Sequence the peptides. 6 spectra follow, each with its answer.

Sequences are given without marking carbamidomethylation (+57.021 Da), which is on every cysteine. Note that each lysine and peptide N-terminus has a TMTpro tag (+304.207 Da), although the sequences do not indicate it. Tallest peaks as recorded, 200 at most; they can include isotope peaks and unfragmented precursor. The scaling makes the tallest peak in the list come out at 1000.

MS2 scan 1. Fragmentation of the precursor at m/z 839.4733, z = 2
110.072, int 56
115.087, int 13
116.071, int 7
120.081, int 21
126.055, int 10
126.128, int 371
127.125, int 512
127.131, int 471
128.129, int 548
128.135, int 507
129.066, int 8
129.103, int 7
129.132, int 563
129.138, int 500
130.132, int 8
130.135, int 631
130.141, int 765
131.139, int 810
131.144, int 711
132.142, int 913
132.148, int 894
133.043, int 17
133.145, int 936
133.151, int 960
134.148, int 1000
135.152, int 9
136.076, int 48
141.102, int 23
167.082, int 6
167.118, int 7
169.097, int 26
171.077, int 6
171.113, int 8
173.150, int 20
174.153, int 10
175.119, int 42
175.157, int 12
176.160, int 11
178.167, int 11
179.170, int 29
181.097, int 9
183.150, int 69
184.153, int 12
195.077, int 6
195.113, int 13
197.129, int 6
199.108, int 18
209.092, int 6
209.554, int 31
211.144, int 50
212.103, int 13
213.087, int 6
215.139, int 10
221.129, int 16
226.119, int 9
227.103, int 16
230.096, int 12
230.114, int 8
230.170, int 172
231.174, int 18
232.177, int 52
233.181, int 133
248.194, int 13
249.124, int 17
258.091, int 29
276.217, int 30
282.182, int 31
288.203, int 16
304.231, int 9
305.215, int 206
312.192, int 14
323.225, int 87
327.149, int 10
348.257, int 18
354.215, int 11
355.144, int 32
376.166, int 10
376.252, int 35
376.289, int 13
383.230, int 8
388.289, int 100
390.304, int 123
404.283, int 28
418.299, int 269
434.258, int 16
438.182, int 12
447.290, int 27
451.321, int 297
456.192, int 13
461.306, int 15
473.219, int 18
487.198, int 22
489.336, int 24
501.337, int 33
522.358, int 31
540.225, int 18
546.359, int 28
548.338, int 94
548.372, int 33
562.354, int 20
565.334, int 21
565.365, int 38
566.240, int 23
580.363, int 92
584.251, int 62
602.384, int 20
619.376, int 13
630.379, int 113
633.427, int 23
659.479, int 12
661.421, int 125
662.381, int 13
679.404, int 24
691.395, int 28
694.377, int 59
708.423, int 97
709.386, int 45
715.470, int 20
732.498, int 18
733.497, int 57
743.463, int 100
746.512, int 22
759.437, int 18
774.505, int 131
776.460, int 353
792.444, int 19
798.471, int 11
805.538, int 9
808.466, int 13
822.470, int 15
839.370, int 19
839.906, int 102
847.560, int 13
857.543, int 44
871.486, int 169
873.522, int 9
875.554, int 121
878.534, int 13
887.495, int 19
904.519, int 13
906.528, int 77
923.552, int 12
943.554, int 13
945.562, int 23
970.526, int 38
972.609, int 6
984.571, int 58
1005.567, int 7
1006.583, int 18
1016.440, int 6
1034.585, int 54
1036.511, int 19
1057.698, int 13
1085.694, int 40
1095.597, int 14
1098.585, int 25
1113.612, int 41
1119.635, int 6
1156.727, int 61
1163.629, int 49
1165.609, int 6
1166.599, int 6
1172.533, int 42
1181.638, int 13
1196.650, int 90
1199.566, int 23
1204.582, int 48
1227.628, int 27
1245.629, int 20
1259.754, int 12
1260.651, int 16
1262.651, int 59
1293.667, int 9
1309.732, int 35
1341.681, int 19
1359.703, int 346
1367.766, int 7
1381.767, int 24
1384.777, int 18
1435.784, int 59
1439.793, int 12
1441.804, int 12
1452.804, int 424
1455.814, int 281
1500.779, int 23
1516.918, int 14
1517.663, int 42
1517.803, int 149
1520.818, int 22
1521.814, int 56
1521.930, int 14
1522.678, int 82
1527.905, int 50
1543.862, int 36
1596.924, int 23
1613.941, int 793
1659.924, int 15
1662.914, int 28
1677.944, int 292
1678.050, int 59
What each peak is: 451.321 [y1], 580.363 [y2], 708.423 [y3], 871.486 [y4], 984.571 [y5], 1113.612 [y6], 1260.651 [y7], 418.299 [b1], 565.334 [b2], 694.377 [b3], 970.526 [b5], 1098.585 [b6], 1227.628 [b7], 562.354 [y2-H2O], 691.395 [y3-NH3], 1095.597 [y6-H2O], 1196.650 [y7-CH4SO], 501.337 [b2-CH4SO], 630.379 [b3-CH4SO], 743.463 [b4-CH4SO], 906.528 [b5-CH4SO], 1034.585 [b6-CH4SO], 1163.629 [b7-CH4SO], 390.304 [a1], 1677.944 [precursor], 136.076 [imm Y], 305.215 [whole tag], 126.128 [reporter], 127.125 [reporter], 127.131 [reporter], 128.129 [reporter], 128.135 [reporter], 129.132 [reporter], 129.138 [reporter], 130.132 [reporter], 130.135 [reporter], 130.141 [reporter], 131.139 [reporter], 131.144 [reporter], 132.142 [reporter], 132.148 [reporter], 133.145 [reporter], 133.151 [reporter], 134.148 [reporter], 135.152 [reporter]
Suggested sequence: LM[Oxidation]EIYQEK
Confidence: 99%
Molecular formula: C63[13C]14H126N12[15N]4O22S; Calculated mass: 1676.9304 Da; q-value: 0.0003; Protein: EIF-2-alpha kinase activator GCN1 (GCN1, A0A9F2WDM8); Protein positions: 1220-1227

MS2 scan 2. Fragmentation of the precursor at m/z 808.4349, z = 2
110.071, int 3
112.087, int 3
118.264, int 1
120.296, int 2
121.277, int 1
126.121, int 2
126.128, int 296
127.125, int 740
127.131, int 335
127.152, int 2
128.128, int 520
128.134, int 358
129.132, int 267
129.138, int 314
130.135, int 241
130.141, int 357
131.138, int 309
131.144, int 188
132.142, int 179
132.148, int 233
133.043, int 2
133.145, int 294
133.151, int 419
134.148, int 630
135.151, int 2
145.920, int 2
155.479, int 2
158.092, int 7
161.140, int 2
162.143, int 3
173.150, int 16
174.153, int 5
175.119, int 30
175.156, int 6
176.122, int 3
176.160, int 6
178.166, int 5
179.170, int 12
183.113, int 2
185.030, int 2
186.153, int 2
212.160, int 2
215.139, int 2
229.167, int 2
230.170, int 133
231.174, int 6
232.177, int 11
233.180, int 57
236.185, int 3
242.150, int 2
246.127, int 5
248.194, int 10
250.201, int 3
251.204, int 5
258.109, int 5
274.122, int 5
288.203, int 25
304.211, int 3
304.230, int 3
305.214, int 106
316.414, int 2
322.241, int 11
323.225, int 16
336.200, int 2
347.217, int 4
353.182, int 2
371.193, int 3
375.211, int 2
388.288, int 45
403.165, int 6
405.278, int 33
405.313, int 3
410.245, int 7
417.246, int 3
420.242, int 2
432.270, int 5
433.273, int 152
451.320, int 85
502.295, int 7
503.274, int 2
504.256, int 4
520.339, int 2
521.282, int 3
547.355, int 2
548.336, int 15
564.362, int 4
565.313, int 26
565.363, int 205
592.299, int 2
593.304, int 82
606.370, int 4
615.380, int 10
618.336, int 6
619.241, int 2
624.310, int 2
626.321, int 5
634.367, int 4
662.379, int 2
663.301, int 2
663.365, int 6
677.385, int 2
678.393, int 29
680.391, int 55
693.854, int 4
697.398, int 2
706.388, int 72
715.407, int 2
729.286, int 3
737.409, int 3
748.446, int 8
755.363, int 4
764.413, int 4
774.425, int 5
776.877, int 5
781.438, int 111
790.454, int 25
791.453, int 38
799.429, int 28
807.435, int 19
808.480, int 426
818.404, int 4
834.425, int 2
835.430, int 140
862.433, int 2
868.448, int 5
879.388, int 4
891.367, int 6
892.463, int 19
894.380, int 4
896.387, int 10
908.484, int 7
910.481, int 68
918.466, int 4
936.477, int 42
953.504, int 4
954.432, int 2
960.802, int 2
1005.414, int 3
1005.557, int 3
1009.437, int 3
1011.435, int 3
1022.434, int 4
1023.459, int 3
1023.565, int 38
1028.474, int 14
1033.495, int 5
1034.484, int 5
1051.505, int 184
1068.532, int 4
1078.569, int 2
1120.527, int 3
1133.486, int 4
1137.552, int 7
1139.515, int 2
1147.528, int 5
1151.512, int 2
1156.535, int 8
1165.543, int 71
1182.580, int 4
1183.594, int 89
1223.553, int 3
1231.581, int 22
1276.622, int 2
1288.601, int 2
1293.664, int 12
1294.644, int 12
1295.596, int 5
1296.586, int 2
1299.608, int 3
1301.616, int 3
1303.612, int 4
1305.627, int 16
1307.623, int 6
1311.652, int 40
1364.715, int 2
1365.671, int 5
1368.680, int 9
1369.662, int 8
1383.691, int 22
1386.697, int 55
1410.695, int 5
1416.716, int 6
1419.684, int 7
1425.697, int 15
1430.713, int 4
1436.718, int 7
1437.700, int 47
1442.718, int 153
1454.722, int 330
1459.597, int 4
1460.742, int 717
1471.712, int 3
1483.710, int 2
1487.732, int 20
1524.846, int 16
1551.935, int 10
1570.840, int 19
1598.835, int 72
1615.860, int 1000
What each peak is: 451.320 [y1], 565.363 [y2], 680.391 [y3], 781.438 [y4], 910.481 [y5], 1023.565 [y6], 1183.594 [y7], 592.299 [y7²⁺], 433.273 [b1], 593.304 [b2], 706.388 [b3], 835.430 [b4], 936.477 [b5], 1051.505 [b6], 1165.543 [b7], 547.355 [y2-H2O], 548.336 [y2-NH3], 662.379 [y3-H2O], 663.365 [y3-NH3], 764.413 [y4-NH3], 892.463 [y5-H2O], 1005.557 [y6-H2O], 818.404 [b4-NH3], 918.466 [b5-H2O], 1033.495 [b6-H2O], 1034.484 [b6-NH3], 1147.528 [b7-H2O], 405.278 [a1], 565.313 [a2], 678.393 [a3], 807.435 [a4], 908.484 [a5], 1137.552 [a7], 799.429 [precursor-H2O²⁺], 1615.860 [precursor], 403.165 [internal CLE], 133.043 [imm C(cam)], 305.214 [whole tag], 126.121 [reporter], 126.128 [reporter], 127.125 [reporter], 127.131 [reporter], 128.128 [reporter], 128.134 [reporter], 129.132 [reporter], 129.138 [reporter], 130.135 [reporter], 130.141 [reporter], 131.138 [reporter], 131.144 [reporter], 132.142 [reporter], 132.148 [reporter], 133.145 [reporter], 133.151 [reporter], 134.148 [reporter], 135.151 [reporter]
Suggested sequence: QCLETDNK
Confidence: 99%
Molecular formula: C55[13C]14H116N14[15N]4O23S; Calculated mass: 1614.8533 Da; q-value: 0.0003; Protein: Myosin-10 isoform X1 (LOC103064982, A0A9F5N6L5); Protein positions: 1233-1240

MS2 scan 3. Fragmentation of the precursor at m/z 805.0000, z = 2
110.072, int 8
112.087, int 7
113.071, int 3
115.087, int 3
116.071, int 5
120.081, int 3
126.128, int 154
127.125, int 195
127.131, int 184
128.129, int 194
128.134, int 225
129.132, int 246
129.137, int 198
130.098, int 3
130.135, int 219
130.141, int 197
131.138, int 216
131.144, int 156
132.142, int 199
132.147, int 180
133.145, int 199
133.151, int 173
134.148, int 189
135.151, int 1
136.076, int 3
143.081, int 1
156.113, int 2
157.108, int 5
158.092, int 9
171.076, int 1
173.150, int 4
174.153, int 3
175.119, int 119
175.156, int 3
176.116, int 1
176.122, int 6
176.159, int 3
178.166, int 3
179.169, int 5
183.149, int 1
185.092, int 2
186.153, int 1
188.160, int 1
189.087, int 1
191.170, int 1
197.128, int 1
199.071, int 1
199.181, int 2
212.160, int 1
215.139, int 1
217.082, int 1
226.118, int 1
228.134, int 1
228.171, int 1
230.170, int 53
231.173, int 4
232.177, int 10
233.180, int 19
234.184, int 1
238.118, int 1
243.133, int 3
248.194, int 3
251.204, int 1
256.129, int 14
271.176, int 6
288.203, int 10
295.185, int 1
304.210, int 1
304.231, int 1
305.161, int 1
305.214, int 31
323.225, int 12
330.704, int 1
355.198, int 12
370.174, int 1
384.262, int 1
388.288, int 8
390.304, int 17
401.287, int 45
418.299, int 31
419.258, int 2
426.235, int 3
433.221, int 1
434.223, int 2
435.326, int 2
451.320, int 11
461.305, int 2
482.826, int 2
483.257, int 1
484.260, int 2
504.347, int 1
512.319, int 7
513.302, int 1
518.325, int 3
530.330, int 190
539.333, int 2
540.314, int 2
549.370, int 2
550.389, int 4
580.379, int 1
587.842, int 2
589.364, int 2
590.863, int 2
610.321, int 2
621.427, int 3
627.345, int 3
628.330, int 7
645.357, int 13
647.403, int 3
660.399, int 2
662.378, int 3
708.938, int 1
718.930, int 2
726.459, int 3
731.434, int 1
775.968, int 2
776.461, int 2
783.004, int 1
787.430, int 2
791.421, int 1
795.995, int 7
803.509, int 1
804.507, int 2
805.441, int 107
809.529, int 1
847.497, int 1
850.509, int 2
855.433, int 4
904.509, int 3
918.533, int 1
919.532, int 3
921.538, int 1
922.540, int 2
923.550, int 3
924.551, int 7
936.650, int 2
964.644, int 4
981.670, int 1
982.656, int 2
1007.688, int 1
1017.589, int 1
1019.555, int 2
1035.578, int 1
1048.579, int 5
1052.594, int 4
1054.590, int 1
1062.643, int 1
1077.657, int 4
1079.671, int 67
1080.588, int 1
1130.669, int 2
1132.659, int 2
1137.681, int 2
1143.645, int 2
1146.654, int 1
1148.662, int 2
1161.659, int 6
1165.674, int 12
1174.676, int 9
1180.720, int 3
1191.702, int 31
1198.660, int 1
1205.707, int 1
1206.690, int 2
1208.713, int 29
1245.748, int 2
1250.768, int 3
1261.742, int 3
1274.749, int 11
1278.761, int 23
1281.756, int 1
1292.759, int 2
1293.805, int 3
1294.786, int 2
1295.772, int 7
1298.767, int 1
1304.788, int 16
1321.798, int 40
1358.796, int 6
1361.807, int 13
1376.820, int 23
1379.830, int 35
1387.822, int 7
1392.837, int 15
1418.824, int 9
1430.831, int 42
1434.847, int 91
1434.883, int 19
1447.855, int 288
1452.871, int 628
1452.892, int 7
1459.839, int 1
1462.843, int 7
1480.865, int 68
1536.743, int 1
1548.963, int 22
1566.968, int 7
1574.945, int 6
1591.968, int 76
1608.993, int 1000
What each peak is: 175.119 [y1], 288.203 [y2], 401.287 [y3], 530.330 [y4], 645.357 [y5], 1077.657 [y6], 539.333 [y6²⁺], 1191.702 [y7], 418.299 [b1], 964.644 [b3], 1079.671 [b4], 1208.713 [b5], 1321.798 [b6], 1434.883 [b7], 157.108 [y1-H2O], 158.092 [y1-NH3], 271.176 [y2-NH3], 384.262 [y3-NH3], 512.319 [y4-H2O], 513.302 [y4-NH3], 627.345 [y5-H2O], 628.330 [y5-NH3], 1174.676 [y7-NH3], 587.842 [y7-NH3²⁺], 1062.643 [b4-NH3], 708.938 [b7-H2O²⁺], 390.304 [a1], 504.347 [a2], 936.650 [a3], 1180.720 [a5], 1293.805 [a6], 795.995 [precursor-H2O²⁺], 1608.993 [precursor], 112.087 [imm R-NH3], 305.214 [whole tag], 126.128 [reporter], 127.125 [reporter], 127.131 [reporter], 128.129 [reporter], 128.134 [reporter], 129.132 [reporter], 129.137 [reporter], 130.135 [reporter], 130.141 [reporter], 131.138 [reporter], 131.144 [reporter], 132.142 [reporter], 132.147 [reporter], 133.145 [reporter], 133.151 [reporter], 134.148 [reporter], 135.151 [reporter], 176.122 [y1+i]
Suggested sequence: INKDELIR
Confidence: 99%
Molecular formula: C59[13C]14H127N15[15N]4O20; Calculated mass: 1607.9856 Da; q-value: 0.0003; Protein: Titin (TTN, A0A9F5I8Y1); Protein positions: 17148-17155

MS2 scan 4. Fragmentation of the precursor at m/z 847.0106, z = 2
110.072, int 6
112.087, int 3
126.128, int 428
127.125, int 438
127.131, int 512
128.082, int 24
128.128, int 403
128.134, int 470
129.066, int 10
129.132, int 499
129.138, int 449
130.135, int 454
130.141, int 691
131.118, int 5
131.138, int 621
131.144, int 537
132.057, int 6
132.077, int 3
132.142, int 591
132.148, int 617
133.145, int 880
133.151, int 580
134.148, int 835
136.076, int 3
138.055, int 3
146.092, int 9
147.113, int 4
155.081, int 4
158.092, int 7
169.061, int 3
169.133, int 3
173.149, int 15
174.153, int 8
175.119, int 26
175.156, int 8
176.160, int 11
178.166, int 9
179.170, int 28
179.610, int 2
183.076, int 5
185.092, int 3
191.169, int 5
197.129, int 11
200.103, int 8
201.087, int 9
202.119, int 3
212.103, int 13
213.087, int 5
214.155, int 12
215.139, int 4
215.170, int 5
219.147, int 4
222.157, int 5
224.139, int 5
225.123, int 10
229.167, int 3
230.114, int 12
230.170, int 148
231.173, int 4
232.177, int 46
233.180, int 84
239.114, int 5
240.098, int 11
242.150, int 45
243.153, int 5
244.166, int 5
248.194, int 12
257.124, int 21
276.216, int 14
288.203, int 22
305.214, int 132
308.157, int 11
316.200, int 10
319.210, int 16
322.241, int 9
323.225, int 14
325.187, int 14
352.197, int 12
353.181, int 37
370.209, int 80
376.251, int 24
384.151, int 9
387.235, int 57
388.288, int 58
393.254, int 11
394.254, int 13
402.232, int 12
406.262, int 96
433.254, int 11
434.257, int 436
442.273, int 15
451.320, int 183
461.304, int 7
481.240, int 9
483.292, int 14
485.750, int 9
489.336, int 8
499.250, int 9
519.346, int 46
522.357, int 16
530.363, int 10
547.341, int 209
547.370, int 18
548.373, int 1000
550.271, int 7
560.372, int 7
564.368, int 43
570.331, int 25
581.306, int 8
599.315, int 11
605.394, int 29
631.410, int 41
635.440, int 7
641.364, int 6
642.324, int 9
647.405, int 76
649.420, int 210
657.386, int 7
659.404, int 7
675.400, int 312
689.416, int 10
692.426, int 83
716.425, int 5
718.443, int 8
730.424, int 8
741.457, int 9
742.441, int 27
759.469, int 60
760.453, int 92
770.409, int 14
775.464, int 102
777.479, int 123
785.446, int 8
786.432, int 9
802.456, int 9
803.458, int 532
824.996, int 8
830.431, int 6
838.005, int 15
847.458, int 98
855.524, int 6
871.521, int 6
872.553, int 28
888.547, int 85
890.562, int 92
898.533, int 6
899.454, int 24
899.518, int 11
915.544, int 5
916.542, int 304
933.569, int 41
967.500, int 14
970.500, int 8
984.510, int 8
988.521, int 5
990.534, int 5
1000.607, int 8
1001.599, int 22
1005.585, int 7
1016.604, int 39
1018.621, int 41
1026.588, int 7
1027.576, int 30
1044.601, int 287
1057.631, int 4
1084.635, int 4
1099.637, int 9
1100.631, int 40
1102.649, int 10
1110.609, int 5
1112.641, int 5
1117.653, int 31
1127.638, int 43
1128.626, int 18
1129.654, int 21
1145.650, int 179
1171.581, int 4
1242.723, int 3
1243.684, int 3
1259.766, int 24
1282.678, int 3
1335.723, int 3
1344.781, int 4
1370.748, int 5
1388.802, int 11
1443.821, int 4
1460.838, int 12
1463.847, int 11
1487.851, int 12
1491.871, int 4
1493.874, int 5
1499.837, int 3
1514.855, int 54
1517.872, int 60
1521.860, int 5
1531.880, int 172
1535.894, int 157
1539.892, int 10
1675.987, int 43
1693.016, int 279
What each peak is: 451.320 [y1], 548.373 [y2], 649.420 [y3], 777.479 [y4], 890.562 [y5], 1018.621 [y6], 1259.766 [y8], 434.257 [b1], 547.341 [b2], 675.400 [b3], 803.458 [b4], 916.542 [b5], 1044.601 [b6], 1145.650 [b7], 530.363 [y2-H2O], 631.410 [y3-H2O], 759.469 [y4-H2O], 760.453 [y4-NH3], 872.553 [y5-H2O], 1000.607 [y6-H2O], 1001.599 [y6-NH3], 1129.654 [y7-NH3], 657.386 [b3-H2O], 785.446 [b4-H2O], 786.432 [b4-NH3], 898.533 [b5-H2O], 899.518 [b5-NH3], 1026.588 [b6-H2O], 1027.576 [b6-NH3], 1127.638 [b7-H2O], 1128.626 [b7-NH3], 406.262 [a1], 519.346 [a2], 647.405 [a3], 775.464 [a4], 888.547 [a5], 1016.604 [a6], 1117.653 [a7], 838.005 [precursor-H2O²⁺], 1693.016 [precursor], 202.119 [internal QT-CO], 212.103 [internal QT-H2O], 214.155 [internal LQ-CO], 230.114 [internal QT], 242.150 [internal LQ], 257.124 [internal QQ], 370.209 [internal LQQ], 483.292 [internal LQQI], 305.214 [whole tag], 126.128 [reporter], 127.125 [reporter], 127.131 [reporter], 128.128 [reporter], 128.134 [reporter], 129.132 [reporter], 129.138 [reporter], 130.135 [reporter], 130.141 [reporter], 131.138 [reporter], 131.144 [reporter], 132.142 [reporter], 132.148 [reporter], 133.145 [reporter], 133.151 [reporter], 134.148 [reporter], 243.153 [internal LQ+i]
Suggested sequence: ELQQIQTPK
Confidence: 99%
Molecular formula: C63[13C]14H131N15[15N]4O22; Calculated mass: 1692.0067 Da; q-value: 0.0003; Protein: Protein ADP-ribosylarginine hydrolase-like protein 1 isoform X1 (ADPRHL1, A0A9F5MPV3); Protein positions: 1610-1618

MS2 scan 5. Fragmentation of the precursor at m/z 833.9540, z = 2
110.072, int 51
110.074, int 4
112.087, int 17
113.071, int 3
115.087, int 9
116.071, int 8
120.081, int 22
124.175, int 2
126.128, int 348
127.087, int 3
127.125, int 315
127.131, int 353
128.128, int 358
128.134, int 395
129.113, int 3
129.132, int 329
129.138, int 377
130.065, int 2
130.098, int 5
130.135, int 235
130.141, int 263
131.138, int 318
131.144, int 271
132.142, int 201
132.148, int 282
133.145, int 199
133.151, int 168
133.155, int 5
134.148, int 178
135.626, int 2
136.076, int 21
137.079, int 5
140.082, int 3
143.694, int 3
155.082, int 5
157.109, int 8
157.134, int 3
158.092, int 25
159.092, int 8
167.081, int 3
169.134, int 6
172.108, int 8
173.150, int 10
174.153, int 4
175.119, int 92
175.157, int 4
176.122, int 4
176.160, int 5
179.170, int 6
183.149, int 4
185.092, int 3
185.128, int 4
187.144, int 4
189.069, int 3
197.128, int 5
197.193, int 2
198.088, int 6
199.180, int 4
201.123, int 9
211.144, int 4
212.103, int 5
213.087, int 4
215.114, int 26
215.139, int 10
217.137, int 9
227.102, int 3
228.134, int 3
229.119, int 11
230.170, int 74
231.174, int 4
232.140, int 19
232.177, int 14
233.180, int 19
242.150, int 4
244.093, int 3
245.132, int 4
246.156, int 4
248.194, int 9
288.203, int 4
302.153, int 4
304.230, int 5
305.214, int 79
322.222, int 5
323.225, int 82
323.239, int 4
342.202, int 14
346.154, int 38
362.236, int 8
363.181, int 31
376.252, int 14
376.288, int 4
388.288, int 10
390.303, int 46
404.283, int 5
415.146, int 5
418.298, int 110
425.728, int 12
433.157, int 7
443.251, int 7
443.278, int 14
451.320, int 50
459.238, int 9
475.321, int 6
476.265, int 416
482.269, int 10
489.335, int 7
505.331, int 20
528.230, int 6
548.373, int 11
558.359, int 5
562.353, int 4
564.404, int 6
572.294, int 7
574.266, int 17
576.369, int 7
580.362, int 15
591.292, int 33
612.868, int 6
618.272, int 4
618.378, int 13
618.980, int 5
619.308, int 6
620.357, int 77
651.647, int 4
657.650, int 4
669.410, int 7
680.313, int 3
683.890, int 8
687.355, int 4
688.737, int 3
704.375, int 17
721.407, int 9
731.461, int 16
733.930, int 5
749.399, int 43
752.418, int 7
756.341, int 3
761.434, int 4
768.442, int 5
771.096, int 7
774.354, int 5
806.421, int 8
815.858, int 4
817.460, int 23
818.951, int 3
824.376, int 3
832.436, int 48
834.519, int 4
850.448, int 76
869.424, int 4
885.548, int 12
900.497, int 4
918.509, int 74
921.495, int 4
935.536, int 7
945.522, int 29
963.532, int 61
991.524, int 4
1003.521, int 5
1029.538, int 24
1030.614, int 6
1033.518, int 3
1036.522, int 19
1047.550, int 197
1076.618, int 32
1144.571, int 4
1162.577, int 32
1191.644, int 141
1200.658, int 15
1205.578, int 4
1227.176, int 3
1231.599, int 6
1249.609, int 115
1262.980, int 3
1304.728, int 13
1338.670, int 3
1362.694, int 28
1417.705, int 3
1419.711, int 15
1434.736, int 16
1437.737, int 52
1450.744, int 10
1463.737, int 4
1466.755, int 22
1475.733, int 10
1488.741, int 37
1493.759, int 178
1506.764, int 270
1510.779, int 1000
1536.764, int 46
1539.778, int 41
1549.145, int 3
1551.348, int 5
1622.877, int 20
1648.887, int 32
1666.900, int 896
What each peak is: 175.119 [y1], 232.140 [y2], 363.181 [y3], 476.265 [y4], 591.292 [y5], 704.375 [y6], 817.460 [y7], 918.509 [y8], 1047.550 [y9], 1162.577 [y10], 1249.609 [y11], 418.298 [b1], 505.331 [b2], 620.357 [b3], 749.399 [b4], 850.448 [b5], 963.532 [b6], 1076.618 [b7], 1191.644 [b8], 1304.728 [b9], 157.109 [y1-H2O], 158.092 [y1-NH3], 215.114 [y2-NH3], 346.154 [y3-NH3], 459.238 [y4-NH3], 574.266 [y5-NH3], 687.355 [y6-NH3], 900.497 [y8-H2O], 1029.538 [y9-H2O], 1144.571 [y10-H2O], 1231.599 [y11-H2O], 945.522 [b6-H2O], 390.303 [a1], 721.407 [a4], 935.536 [a6], 1666.900 [precursor], 302.153 [internal IMG], 342.202 [internal LLD], 433.157 [internal SDET], 443.251 [internal TLLD], 112.087 [imm R-NH3], 129.113 [imm R], 305.214 [whole tag], 126.128 [reporter], 127.125 [reporter], 127.131 [reporter], 128.128 [reporter], 128.134 [reporter], 129.132 [reporter], 129.138 [reporter], 130.135 [reporter], 130.141 [reporter], 131.138 [reporter], 131.144 [reporter], 132.142 [reporter], 132.148 [reporter], 133.145 [reporter], 133.151 [reporter], 133.155 [reporter], 134.148 [reporter], 176.122 [y1+i]
Suggested sequence: LSDETLLDIMGR
Confidence: 99%
Molecular formula: C65[13C]7H124N16[15N]2O24S; Calculated mass: 1665.8932 Da; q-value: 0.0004; Protein: hexokinase (HK1, A0A9F2KVR1); Protein positions: 31-42

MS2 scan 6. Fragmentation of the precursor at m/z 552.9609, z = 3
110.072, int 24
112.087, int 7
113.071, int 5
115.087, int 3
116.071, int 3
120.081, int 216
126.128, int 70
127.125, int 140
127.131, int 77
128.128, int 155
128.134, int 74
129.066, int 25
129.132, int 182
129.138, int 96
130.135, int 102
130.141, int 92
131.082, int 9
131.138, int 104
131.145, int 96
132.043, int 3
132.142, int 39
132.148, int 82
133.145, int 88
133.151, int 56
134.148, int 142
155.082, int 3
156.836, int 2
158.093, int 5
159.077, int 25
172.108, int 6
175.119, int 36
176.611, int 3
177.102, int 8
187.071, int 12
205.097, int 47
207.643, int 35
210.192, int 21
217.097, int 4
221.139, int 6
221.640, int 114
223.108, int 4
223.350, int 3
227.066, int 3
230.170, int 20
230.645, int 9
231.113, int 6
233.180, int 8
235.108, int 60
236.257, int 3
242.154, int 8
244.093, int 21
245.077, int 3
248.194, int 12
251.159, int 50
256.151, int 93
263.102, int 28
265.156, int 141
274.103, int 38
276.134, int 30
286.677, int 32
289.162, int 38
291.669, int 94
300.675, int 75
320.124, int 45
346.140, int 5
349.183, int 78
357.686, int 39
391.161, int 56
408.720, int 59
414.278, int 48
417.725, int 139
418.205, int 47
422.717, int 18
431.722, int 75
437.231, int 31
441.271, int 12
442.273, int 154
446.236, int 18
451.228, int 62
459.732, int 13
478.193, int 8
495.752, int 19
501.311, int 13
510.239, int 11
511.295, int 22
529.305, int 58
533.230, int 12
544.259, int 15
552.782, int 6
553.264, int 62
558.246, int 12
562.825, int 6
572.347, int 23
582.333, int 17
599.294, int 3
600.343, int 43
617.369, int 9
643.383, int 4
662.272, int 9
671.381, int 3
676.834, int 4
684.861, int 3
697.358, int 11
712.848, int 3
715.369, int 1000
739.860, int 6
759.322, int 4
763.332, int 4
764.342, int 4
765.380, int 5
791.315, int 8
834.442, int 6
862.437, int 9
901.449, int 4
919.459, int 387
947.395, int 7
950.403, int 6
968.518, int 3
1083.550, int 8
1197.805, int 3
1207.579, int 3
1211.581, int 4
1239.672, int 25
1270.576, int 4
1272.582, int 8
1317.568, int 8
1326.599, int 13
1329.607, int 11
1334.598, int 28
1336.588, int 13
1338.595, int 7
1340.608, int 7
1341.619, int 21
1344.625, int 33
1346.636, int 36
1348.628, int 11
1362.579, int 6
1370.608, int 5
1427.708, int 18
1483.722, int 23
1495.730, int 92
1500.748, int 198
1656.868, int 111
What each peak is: 175.119 [y1], 289.162 [y2], 418.205 [y3], 533.230 [y4], 662.272 [y5], 791.315 [y6], 562.825 [b4²⁺], 1239.672 [b5], 684.861 [b6²⁺], 158.093 [y1-NH3], 1656.868 [precursor], 112.087 [imm R-NH3], 126.128 [reporter], 127.125 [reporter], 127.131 [reporter], 128.128 [reporter], 128.134 [reporter], 129.132 [reporter], 129.138 [reporter], 130.135 [reporter], 130.141 [reporter], 131.138 [reporter], 131.145 [reporter], 132.142 [reporter], 132.148 [reporter], 133.145 [reporter], 133.151 [reporter], 134.148 [reporter]
Suggested sequence: KEEEDENR
Confidence: 90%
Molecular formula: C56[13C]14H115N15[15N]4O26; Calculated mass: 1655.8612 Da; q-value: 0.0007; Protein: Syntaxin-4 (STX4, A0A9F2R255); Protein positions: 111-118

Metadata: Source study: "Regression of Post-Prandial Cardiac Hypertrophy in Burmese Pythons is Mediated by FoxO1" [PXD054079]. Species sampled: Python bivittatus. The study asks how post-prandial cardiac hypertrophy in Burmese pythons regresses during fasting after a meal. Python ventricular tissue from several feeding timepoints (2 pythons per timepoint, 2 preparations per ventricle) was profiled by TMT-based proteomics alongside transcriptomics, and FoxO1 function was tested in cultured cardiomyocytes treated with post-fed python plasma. Protease: trypsin. Instrument: Q Exactive HF-X. Fragment peaks have been charge-reduced to 1+ wherever their charge could be determined.